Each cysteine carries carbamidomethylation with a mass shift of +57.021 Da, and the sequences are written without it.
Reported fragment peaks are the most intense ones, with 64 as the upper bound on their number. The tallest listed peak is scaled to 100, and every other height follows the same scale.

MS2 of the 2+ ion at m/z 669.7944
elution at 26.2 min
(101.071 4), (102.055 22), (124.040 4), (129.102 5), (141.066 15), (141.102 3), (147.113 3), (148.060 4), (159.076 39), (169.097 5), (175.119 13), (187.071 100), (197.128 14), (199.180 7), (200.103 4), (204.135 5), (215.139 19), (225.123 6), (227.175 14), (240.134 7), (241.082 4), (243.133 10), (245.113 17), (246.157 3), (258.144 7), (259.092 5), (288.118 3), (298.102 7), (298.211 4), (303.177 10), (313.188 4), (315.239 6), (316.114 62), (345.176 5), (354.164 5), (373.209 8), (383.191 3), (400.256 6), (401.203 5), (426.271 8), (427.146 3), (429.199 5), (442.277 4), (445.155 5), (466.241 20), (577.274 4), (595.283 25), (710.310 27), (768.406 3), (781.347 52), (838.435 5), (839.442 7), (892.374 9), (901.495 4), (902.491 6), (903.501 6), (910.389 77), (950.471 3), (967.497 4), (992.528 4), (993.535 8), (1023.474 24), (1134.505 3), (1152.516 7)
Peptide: GEEIEADEYGAR 0.99
Modified residues: none
Calculated monoisotopic mass: 1337.5735 Da
Intensity explained: 72%
Protein match: Peptidase, M48 (Ste24 endopeptidase) family (MXAN_5933, Q1CZV3)
Location: 188-199
Taxon: Myxococcus xanthus
Residues whose order the peaks leave open: G1-E2
Peak labels: b2 (187.071) | y8 (910.389) | b3 (316.114) | y7 (781.347) | a2 (159.076) | y6 (710.310) | y5 (595.283) | y9 (1023.474) | E immonium (102.055) | y4 (466.241) | internal-EI-CO (215.139) | y1 (175.119) | y3 (303.177) | internal-EI (243.133) | y8-H2O (892.374) | b3-H2O (298.102) | y10 (1152.516) | internal-EI-H2O (225.123) | internal-EE (259.092) | internal-EADE (445.155) | a4 (401.203) | b4 (429.199) | y5-H2O (577.274) | internal-EE-H2O (241.082) | y10-H2O (1134.505) | a3 (288.118) | y2 (246.157)

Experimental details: The sample analysed here came from Myxococcus xanthus DK 1622. The sample: strain: DK1622 derivative. The digest was prepared with trypsin. Recorded on Q Exactive.